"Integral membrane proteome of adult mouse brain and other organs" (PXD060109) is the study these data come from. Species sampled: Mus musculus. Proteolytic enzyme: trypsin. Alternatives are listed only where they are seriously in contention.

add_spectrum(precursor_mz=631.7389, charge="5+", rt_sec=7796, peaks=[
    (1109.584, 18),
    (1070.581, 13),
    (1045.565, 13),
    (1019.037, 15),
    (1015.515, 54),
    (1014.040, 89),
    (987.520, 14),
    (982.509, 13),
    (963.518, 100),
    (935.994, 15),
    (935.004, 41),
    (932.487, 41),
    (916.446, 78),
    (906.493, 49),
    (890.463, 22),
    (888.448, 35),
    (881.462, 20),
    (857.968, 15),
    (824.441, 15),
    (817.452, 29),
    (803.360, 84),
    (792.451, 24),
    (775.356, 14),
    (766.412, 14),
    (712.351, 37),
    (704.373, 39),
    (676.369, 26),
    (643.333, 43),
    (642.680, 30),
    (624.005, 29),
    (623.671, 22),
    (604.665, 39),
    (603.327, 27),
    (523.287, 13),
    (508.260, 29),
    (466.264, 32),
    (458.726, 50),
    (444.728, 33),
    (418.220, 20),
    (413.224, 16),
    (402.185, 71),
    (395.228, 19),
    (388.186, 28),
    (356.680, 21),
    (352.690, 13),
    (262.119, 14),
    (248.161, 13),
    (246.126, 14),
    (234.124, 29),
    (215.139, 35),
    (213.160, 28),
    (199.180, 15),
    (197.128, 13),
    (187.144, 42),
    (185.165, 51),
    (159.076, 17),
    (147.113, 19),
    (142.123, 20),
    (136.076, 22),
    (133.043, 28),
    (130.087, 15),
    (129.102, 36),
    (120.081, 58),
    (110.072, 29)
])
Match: NFRPQC(cam)IVLTGGPMTRPALLDITHAFTK (confidence 0.99)
PTMs: carbamidomethylation on C6 | Formula: C141H228N40O38S2 | Theoretical neutral mass: 3153.6580 Da | Backbone bonds with an ion: 21 of 27 | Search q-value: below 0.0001
Identified fragments: 963.518 (y18++), 1014.040 (y19++), 803.360 (b6+), 916.446 (b7+), 402.185 (b6++), 120.081 (imm F), 1015.515 (b8+), 185.165 (IV-CO internal), 458.726 (b7++), 906.493 (y16++), 643.333 (b5+), 187.144 (LT-CO internal), 932.487 (y8+), 935.004 (y17++), 604.665 (y16+++), 704.373 (y6+), 129.102 (y1-H2O+), 888.448 (a7+), 215.139 (LT internal), 466.264 (y4+), 642.680 (y18+++), 817.452 (y7+), 624.005 (y17+++ iso1), 110.072 (imm H), 508.260 (b8++), 234.124 (a2+), 213.160 (IV internal), 133.043 (imm C(cam)), 603.327 (y5+), 676.369 (y19+++), 792.451 (y14++), 623.671 (y17+++), 418.220 (b3+), 147.113 (y1+), 395.228 (y3+), 159.076 (TG internal), 857.968 (y15++), 130.087 (y1-NH3+), 262.119 (b2+), 987.520 (a8+), 248.161 (y2+), 1070.581 (y20++), 352.690 (y6++), 1045.565 (y9+), 523.287 (y9++), 197.128 (LT-H2O internal)